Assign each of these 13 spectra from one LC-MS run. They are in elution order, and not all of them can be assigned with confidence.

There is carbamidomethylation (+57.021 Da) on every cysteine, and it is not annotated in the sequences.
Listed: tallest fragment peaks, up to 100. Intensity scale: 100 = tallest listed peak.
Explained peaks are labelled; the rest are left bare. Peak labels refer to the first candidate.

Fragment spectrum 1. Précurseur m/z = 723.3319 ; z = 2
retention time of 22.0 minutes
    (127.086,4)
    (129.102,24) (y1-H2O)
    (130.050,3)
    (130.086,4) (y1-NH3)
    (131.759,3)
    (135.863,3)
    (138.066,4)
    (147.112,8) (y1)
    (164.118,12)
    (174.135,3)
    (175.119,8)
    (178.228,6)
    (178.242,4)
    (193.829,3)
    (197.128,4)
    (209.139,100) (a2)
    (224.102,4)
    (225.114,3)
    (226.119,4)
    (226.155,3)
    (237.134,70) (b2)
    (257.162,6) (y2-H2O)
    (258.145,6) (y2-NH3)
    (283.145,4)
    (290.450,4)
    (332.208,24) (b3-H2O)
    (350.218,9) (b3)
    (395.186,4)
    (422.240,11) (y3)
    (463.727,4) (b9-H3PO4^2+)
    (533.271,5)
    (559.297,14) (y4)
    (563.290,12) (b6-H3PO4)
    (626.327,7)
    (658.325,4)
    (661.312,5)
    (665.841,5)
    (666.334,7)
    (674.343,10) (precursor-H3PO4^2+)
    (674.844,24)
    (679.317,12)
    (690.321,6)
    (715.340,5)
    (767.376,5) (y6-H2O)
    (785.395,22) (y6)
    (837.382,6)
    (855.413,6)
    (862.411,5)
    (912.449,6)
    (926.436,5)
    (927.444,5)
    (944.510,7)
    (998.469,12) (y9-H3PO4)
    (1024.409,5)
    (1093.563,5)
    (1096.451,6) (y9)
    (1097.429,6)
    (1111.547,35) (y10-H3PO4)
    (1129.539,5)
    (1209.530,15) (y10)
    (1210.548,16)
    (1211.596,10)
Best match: HVLSGS(ph)PEHFQK, probability 95% / HVLS(ph)GSPEHFQK, probability 5%
Modifications: phosphorylation on S6; Chemical formula: C61H93N18O21P; Precursor mass error: -0.5 ppm

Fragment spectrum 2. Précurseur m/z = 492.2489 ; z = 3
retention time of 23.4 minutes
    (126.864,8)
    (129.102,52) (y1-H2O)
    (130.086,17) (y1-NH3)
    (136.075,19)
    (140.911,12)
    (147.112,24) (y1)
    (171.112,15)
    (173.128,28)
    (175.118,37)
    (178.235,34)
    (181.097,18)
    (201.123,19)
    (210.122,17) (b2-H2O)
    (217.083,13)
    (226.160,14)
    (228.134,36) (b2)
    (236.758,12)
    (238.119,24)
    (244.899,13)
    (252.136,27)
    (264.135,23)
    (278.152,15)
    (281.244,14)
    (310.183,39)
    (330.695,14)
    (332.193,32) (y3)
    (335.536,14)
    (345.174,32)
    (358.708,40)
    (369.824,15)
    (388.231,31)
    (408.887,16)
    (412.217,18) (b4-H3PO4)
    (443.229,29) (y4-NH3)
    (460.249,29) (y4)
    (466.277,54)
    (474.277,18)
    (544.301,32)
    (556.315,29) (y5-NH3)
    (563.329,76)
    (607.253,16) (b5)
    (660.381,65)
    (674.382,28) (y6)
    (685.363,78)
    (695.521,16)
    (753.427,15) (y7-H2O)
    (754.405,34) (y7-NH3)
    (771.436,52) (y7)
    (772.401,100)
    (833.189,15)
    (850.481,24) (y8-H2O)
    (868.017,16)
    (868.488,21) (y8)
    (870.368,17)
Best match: VQTT(ph)PPPTIQGQK, probability 75% / VQT(ph)TPPPTIQGQK, probability 25%

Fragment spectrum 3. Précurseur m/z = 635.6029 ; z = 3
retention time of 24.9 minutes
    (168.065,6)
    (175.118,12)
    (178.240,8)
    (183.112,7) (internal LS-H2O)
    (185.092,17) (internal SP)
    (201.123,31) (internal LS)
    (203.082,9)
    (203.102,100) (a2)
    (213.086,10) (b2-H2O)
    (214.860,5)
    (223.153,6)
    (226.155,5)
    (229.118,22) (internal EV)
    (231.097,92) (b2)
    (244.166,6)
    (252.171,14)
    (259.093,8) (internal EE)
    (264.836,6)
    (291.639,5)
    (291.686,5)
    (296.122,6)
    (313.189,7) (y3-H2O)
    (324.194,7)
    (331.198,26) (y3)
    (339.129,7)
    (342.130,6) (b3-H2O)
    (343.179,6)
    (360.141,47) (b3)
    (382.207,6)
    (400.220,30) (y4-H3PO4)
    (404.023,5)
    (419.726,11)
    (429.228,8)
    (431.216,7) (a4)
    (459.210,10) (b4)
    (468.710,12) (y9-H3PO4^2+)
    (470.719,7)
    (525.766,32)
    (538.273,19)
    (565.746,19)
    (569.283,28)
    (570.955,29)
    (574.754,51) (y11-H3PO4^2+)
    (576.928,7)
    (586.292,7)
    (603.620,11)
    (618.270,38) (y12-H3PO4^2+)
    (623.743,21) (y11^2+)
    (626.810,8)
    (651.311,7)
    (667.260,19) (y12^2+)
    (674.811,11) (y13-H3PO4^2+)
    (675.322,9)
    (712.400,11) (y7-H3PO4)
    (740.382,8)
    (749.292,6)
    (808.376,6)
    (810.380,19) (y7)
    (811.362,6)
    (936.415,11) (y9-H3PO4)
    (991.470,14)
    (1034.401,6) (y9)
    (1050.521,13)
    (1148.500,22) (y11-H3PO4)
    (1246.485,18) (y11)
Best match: TEEVLSPDGS(ph)PSKS(ph)PSK, probability 90% / TEEVLSPDGS(ph)PSKSPS(ph)K, probability 5%
Modifications: phosphorylation on S10 and phosphorylation on S14; Chemical formula: C73H123N19O36P2; Precursor mass error: +0.8 ppm

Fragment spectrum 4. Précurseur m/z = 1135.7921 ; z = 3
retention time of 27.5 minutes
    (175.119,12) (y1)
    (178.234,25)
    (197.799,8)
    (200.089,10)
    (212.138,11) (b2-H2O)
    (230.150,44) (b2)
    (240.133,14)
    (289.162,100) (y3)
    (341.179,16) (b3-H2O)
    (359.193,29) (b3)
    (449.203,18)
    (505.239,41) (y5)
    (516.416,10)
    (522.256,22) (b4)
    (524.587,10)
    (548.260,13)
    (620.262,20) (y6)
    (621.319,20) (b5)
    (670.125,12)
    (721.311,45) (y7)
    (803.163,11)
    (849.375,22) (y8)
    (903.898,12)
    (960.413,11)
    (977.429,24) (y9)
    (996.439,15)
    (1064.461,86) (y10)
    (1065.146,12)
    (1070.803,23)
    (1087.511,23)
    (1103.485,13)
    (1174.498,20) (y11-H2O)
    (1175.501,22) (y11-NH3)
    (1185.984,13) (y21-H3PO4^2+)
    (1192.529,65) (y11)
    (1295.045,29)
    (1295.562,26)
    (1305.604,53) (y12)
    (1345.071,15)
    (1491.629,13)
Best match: TKEYVSNDAT(ph)QS(ph)DDEEKLQSQQTDTDGGR, probability 70% / TKEYVS(ph)NDATQS(ph)DDEEKLQSQQTDTDGGR, probability 15% / TKEYVS(ph)NDAT(ph)QSDDEEKLQSQQTDTDGGR, probability 15%

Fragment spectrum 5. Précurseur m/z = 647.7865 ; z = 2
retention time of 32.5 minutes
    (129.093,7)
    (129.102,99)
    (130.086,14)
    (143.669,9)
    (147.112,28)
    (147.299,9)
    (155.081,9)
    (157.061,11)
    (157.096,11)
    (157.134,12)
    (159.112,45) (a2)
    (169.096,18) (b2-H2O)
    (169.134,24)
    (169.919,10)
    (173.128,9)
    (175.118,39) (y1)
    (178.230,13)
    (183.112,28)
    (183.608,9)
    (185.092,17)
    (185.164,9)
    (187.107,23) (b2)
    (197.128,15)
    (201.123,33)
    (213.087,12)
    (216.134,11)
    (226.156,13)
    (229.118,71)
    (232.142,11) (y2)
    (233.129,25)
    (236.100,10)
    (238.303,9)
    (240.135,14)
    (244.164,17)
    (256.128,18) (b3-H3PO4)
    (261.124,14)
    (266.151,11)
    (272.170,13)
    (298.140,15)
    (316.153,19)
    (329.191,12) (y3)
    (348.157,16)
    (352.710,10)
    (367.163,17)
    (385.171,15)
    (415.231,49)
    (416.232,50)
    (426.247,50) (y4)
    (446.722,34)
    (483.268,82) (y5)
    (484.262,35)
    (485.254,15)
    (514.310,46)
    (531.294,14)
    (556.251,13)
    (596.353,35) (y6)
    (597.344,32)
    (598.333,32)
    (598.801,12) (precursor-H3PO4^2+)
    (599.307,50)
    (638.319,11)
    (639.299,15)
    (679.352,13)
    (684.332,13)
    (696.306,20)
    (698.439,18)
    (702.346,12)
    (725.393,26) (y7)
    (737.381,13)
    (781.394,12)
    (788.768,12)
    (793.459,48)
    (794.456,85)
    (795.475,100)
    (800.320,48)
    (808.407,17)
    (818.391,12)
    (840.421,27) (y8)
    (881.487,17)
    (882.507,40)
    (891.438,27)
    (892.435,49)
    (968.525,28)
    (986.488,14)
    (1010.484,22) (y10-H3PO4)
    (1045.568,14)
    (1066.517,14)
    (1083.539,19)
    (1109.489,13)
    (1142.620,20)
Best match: SVS(ph)TDELGPPGR, probability 80% / SVST(ph)DELGPPGR, probability 15%

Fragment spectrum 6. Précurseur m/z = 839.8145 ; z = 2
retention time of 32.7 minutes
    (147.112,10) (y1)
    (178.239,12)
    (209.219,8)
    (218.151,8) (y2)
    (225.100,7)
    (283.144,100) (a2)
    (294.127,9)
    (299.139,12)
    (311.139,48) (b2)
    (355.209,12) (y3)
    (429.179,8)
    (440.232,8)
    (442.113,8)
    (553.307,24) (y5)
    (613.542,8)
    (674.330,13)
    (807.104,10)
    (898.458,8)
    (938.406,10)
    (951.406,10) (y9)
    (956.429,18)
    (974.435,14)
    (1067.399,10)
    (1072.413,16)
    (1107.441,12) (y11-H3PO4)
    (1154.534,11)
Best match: FYYS(ph)SGSSS(ph)PTHAK, probability 25% / FYYSS(ph)GSSS(ph)PTHAK, probability 25% / FYYSSGS(ph)SS(ph)PTHAK, probability 10% / FYYSSGSS(ph)S(ph)PTHAK, probability 10%

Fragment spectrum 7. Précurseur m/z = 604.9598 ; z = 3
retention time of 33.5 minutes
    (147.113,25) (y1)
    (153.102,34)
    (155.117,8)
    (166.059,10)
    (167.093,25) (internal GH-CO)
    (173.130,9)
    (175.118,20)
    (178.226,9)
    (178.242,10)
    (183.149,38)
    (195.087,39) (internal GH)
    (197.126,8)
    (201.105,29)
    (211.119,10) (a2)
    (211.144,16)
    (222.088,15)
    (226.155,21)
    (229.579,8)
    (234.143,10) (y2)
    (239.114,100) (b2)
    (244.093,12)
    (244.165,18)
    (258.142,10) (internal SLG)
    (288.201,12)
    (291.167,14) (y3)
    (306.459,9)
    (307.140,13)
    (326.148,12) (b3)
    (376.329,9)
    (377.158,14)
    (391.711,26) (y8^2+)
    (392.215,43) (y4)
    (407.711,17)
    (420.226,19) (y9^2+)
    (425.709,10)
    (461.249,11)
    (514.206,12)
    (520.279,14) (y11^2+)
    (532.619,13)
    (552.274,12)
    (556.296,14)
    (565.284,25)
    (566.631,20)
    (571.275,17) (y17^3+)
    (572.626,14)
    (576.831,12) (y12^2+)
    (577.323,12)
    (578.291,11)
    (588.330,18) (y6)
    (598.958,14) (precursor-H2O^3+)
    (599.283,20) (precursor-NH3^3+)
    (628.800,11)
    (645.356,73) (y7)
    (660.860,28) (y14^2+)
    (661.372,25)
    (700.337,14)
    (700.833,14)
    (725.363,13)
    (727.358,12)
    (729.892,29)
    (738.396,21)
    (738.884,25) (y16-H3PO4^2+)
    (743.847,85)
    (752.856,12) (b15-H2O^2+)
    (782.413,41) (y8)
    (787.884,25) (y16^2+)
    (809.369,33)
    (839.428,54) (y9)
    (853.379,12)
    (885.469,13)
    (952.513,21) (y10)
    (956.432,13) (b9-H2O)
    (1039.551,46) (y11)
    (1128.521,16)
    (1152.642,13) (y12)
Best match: THSS(ph)PALSLGHGPVTGSK, probability 95%
Modifications: phosphorylation on S4; Chemical formula: C74H122N23O28P; Precursor mass error: +0.5 ppm

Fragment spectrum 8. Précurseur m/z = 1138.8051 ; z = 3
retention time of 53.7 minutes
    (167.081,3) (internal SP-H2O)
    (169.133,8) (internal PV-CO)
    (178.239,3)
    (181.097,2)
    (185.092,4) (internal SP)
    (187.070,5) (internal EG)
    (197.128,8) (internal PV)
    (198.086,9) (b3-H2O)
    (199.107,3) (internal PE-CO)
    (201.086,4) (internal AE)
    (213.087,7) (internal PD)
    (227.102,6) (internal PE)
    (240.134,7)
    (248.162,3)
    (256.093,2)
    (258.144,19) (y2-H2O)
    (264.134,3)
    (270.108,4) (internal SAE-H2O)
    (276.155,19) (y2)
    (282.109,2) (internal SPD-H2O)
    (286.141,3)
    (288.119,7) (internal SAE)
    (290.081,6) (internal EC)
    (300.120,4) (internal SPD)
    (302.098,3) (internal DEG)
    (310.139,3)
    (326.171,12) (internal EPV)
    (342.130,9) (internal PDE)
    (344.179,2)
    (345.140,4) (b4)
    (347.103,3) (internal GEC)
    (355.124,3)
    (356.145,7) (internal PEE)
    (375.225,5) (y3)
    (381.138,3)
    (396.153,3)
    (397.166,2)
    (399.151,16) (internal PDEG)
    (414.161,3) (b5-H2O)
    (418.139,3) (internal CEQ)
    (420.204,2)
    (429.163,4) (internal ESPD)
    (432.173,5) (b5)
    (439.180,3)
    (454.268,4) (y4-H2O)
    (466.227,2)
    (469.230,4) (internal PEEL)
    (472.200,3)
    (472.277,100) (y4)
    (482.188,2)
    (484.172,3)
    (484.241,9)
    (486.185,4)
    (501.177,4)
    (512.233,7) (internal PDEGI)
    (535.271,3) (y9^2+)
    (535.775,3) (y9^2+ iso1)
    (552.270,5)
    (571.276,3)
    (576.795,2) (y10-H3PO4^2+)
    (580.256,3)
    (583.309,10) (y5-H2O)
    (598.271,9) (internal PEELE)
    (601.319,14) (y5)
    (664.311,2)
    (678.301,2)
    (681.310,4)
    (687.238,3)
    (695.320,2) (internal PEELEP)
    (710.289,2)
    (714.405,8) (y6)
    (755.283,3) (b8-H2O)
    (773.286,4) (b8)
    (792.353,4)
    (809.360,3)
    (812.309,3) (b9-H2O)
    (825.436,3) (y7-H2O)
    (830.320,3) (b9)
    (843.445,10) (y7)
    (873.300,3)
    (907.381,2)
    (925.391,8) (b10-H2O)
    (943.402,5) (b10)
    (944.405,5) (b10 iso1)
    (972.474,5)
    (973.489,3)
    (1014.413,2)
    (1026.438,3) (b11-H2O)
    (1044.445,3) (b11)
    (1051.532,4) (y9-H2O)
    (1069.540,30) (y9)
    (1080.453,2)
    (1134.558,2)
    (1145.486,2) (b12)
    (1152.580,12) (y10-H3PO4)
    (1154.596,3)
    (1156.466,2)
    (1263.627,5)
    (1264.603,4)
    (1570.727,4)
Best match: GSAESPDEGITTTEGEGECEQT(ph)PEELEPVEK, probability 99%
Modifications: phosphorylation on T22; Chemical formula: C135H213N34O65PS; Precursor mass error: +2.0 ppm

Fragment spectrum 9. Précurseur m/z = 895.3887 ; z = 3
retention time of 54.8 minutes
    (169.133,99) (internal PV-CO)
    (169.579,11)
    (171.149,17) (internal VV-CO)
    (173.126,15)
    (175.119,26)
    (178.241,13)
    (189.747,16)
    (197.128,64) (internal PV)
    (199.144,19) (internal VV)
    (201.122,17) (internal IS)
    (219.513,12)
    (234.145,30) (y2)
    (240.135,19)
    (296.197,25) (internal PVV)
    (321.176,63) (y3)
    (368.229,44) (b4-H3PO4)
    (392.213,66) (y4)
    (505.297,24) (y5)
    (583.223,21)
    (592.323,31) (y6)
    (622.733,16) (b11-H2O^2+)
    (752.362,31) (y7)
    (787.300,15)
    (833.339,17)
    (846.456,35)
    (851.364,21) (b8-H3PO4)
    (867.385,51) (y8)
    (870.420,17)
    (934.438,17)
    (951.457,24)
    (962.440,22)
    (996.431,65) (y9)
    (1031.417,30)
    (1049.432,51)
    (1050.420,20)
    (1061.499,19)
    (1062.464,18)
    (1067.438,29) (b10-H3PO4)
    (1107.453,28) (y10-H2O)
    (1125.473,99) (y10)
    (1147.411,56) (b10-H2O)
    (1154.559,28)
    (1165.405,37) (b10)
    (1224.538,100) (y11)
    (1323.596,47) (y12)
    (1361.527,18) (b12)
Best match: KGS(ph)ISS(ph)TQDTPVVVEEDCSLASSK, probability 30% / KGS(ph)IS(ph)STQDTPVVVEEDCSLASSK, probability 30% / KGS(ph)ISST(ph)QDTPVVVEEDCSLASSK, probability 15% / KGSIS(ph)S(ph)TQDTPVVVEEDCSLASSK, probability 10%

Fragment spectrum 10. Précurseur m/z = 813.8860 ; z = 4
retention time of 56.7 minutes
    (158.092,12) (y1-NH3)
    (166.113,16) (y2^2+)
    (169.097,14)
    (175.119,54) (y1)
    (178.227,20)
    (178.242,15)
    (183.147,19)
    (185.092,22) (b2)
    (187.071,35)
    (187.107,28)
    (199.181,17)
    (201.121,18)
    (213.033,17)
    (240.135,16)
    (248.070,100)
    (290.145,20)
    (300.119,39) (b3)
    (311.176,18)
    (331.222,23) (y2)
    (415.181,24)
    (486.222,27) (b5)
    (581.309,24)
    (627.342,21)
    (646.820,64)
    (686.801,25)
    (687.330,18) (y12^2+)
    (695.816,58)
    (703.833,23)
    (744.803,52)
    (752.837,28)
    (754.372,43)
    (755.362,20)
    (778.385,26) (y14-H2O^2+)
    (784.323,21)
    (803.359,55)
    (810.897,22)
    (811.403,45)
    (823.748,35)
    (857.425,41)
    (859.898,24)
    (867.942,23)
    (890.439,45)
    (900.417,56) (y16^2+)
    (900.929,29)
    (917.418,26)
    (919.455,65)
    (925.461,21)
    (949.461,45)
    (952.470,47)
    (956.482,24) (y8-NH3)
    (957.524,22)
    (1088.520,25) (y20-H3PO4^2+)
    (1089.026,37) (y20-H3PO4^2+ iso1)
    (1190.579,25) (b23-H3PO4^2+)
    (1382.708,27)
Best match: (ac)-AADVSVTHRPPLS(ph)PEAEAEAETPETVDRR, probability 85%
Modifications: acetylation on the N-terminus and phosphorylation on S13; Chemical formula: C133H215N40O53P; Precursor mass error: +1.6 ppm

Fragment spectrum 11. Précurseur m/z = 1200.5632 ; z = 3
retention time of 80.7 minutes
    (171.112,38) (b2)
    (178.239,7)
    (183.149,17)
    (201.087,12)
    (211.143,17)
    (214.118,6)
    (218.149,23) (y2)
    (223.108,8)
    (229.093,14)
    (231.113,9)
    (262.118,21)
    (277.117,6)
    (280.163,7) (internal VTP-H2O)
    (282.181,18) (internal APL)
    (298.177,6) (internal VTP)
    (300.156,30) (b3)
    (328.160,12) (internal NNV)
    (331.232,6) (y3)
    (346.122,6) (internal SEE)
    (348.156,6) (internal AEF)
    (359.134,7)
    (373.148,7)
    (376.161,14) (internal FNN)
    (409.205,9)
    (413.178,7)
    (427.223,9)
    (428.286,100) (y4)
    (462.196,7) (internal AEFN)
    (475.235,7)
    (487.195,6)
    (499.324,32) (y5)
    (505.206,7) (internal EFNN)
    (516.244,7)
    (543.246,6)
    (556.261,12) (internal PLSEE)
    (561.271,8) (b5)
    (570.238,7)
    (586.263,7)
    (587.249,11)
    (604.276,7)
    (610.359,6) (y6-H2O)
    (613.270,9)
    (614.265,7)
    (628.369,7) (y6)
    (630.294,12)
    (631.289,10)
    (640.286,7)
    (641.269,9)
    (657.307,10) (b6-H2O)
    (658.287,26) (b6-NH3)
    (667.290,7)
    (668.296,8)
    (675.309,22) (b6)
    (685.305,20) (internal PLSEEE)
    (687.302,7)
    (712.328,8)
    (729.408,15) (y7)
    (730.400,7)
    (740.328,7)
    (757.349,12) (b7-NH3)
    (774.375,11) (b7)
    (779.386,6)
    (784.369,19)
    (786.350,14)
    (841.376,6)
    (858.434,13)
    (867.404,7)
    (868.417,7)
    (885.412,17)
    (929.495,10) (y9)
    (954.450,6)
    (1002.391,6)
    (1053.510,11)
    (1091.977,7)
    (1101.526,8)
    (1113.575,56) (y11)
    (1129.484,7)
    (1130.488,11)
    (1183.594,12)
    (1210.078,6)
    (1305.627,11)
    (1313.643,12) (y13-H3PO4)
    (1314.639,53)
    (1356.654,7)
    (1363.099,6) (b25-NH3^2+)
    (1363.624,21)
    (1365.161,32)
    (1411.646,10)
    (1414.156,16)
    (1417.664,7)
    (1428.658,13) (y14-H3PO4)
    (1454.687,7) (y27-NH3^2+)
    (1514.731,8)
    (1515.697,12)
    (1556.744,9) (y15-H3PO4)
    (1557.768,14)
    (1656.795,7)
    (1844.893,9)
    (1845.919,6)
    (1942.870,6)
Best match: VAEFNNVTPLSEEEVTSVKDMS(ph)PSAETEAPLAK, probability 98%
Modifications: phosphorylation on S22; Chemical formula: C151H244N37O60PS; Precursor mass error: +1.1 ppm

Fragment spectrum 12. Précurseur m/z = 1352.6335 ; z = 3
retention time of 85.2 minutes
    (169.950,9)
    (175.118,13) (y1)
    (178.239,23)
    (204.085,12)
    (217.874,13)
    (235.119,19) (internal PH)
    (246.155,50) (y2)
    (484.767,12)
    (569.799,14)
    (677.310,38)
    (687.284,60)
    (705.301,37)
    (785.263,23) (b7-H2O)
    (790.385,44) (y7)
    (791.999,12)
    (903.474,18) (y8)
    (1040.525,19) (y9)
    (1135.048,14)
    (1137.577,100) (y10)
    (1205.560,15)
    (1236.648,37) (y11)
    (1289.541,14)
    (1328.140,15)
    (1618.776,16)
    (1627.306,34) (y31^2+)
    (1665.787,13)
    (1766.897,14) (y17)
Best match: EPS(ph)GNHTPPQLSPSLSQSTYTTGGSLDVPHIIMQGDAR, probability 55% / EPSGNHT(ph)PPQLSPSLSQSTYTTGGSLDVPHIIMQGDAR, probability 30%

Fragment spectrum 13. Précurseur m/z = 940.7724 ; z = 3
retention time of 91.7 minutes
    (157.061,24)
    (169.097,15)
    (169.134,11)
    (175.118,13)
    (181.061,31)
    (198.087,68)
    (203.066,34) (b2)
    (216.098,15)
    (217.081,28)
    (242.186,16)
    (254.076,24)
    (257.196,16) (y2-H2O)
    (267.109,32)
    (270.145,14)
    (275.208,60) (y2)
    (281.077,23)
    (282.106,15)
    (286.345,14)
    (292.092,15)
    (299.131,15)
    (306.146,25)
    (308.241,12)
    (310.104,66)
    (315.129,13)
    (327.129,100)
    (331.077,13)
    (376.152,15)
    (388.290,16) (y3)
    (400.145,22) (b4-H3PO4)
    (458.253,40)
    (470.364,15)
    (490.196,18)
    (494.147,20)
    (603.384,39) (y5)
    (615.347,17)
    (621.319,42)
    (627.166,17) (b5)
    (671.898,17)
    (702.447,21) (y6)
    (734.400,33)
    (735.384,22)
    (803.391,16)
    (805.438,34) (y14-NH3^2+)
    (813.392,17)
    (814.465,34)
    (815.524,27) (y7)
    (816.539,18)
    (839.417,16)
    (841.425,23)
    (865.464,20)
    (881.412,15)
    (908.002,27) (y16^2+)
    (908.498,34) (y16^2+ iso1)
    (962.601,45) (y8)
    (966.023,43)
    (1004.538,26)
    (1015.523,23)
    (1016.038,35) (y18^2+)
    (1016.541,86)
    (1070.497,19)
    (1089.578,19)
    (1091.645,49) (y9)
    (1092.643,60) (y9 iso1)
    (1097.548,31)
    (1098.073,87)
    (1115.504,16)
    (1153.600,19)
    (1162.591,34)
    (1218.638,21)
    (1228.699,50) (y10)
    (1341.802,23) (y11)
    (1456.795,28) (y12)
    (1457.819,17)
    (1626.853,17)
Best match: DSS(ph)QEYTDSTGIDLHEFLVNTLKK, probability 90% / DS(ph)SQEYTDSTGIDLHEFLVNTLKK, probability 5%
Modifications: phosphorylation on S3; Chemical formula: C119H187N30O47P; Precursor mass error: +1.8 ppm

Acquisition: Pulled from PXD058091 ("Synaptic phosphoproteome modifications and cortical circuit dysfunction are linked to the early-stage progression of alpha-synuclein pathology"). Sampled organism(s): Mus musculus. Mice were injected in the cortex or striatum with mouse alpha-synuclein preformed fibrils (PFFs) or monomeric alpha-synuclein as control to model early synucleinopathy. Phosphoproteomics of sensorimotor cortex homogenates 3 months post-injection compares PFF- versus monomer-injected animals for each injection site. Sample details: strain: C57; material: sensorimotor cortex homogenate; treatment: alpha-synuclein preformed fibrils; time: 3 months post-injection; extract: phosphopeptide enrichment (PolyMAC). Peptides were generated by digestion with trypsin. Measured on Orbitrap Fusion Lumos (HCD).